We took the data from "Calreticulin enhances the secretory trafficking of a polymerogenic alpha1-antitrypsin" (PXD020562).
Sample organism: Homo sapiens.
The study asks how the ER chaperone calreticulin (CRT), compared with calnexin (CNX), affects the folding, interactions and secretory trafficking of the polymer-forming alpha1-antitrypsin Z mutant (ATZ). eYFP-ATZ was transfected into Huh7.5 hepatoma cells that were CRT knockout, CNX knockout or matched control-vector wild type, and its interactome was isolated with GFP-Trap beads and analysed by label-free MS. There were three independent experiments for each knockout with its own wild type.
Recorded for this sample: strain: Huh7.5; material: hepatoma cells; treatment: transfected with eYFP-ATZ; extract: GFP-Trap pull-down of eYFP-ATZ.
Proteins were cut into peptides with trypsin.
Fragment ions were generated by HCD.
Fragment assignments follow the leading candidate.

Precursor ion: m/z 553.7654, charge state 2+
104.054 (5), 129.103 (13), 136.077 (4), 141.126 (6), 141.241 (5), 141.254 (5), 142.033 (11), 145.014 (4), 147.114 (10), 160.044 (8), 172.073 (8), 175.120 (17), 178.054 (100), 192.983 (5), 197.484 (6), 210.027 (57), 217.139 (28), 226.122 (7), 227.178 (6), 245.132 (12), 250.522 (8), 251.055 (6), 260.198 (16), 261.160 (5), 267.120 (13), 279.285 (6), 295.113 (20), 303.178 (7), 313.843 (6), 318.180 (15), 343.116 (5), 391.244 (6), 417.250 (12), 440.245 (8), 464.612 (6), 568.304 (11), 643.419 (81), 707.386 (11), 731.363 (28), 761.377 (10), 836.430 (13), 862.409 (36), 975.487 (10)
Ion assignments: 862.409 = y6; 217.139 = a2; 731.363 = y5; 175.120 = y1; 245.132 = b2; 568.304 = y4; 975.487 = y7; 440.245 = y3; 303.178 = y2; 104.054 = M immonium; 136.077 = Y immonium
Candidate sequences: {"MLMYQHQR": 0.99}
Modified residues: none
Molecular formula: C47H75N15O12S2
Monoisotopic mass: 1105.5161 Da
Matched intensity: 25%
Backbone bonds with an ion: 7 of 7
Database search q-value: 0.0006
Source protein: tRNA (guanine(26)-N(2))-dimethyltransferase (TRMT1, Q9NXH9)
Organism: Homo sapiens
Observed mass: 1105.516 Da